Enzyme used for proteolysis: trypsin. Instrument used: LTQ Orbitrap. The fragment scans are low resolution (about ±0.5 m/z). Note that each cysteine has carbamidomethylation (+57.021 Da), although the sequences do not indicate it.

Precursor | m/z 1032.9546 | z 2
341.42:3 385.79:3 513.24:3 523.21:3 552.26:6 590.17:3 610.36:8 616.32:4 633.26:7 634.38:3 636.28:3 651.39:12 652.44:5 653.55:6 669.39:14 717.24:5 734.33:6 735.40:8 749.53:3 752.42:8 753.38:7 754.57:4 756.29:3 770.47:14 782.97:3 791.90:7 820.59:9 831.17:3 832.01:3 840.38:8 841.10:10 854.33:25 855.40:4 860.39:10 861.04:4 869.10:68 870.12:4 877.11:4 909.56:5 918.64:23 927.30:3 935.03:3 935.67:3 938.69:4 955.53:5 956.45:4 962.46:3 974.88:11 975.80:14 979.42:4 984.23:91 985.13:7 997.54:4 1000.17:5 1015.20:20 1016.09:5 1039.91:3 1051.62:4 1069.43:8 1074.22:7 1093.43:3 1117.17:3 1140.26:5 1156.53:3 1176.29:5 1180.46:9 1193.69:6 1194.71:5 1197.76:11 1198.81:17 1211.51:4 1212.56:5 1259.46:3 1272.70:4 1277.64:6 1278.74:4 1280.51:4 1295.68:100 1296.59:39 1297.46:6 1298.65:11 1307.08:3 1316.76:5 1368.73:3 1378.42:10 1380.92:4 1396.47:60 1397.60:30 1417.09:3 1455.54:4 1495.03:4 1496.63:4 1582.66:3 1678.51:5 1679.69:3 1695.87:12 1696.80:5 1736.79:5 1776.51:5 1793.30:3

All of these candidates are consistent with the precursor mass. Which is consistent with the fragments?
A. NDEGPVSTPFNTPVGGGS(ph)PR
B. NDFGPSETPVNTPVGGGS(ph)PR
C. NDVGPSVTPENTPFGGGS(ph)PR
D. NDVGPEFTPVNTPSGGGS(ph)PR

Option: C; peptide: NDVGPSVTPENTPFGGGS(ph)PR. Matched b and y ions: 9 for A, 6 for B, 21 for C and 16 for D.

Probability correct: 0.99
Peak annotations:
ion	m/z
y3-H3PO4	341.42
b6-H2O	552.26
y6	610.36
b7-H2O	651.39
b7	669.39
b8-H2O	752.42
y8-H3PO4	756.29
b8	770.47
y8	854.33
y8 isotope	855.40
y17++	869.10
y18++	918.64
y9	955.53
y19++	975.80
b10-NH3	979.42
prec-H3PO4++	984.23
y10-H2O	1051.62
y10	1069.43
y11-H2O	1180.46
b12-H2O	1193.69
y12-H3PO4	1197.76
y11	1198.81
b12	1211.51
y12-H2O	1277.64
y12-H2O isotope	1278.74
y12	1295.68
y12 isotope	1296.59
y13-H3PO4	1298.65
y13	1396.47
y13 isotope	1397.60
y15	1582.66
b18-H3PO4	1695.87
b18-H3PO4 isotope	1696.80
y17	1736.79